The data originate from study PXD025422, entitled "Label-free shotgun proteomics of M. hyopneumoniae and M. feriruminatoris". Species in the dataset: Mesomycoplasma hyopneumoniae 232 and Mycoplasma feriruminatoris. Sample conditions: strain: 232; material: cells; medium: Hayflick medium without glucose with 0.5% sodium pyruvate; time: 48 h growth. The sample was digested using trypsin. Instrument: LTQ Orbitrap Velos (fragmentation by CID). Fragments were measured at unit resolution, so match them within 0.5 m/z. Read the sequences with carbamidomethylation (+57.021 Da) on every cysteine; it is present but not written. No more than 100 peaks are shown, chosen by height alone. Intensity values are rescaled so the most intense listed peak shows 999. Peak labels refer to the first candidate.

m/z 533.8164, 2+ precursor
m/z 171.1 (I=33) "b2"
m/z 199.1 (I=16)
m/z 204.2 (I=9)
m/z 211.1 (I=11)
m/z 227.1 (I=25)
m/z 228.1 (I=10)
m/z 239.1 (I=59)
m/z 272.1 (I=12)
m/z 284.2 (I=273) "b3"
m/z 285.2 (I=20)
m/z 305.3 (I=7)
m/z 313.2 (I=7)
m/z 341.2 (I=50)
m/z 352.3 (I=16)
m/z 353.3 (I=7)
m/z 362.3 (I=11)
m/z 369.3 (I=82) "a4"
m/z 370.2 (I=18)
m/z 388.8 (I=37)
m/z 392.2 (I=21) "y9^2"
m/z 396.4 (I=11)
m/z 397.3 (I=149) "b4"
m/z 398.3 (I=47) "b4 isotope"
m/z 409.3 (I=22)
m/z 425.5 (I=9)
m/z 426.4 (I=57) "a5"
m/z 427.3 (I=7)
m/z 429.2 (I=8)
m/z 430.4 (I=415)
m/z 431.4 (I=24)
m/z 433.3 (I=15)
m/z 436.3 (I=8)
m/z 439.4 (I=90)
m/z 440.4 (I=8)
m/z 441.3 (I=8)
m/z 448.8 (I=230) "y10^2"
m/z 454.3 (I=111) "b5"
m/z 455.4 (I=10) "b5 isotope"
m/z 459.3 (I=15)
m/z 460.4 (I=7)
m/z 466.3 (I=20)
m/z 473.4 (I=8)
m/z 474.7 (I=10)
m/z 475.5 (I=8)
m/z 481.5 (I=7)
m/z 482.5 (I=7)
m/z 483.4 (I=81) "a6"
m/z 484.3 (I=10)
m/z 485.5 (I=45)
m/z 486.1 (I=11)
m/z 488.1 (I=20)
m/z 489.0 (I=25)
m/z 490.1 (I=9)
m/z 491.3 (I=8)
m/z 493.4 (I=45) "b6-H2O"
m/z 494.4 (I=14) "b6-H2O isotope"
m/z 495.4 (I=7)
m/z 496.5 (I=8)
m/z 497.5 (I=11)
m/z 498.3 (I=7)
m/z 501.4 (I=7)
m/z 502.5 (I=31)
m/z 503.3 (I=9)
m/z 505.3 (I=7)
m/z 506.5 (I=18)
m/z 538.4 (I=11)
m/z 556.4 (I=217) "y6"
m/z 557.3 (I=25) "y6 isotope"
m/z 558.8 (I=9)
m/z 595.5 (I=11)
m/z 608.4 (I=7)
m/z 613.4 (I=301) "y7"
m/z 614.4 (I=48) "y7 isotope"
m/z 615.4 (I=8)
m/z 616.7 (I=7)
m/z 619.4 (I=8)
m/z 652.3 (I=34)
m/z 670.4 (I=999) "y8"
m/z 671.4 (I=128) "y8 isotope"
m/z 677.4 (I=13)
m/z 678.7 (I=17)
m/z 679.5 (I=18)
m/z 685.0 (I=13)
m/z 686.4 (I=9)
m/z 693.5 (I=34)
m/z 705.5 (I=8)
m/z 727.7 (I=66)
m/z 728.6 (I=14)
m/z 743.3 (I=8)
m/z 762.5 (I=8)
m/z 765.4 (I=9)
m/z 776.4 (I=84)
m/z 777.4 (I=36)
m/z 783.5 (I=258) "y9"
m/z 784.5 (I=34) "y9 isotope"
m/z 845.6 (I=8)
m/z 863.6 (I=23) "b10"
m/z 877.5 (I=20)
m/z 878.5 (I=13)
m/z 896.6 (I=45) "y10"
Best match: GILLGGPPGTGK
Chance of being right: 99%
Alternative assignments: -
Modified residues: none
Calculated mass: 1065.6182 Da
Error: +0.0 ppm
Bond coverage: 6 of 11
Source protein: ATP-dependent zinc metalloprotease FtsH (ftsH, Q601M7)
Protein positions: 264-275
Species: Mesomycoplasma hyopneumoniae
Observed mass: 1065.618 Da
Residues the ladder does not order: G1-I2, P7-T10, G11-K12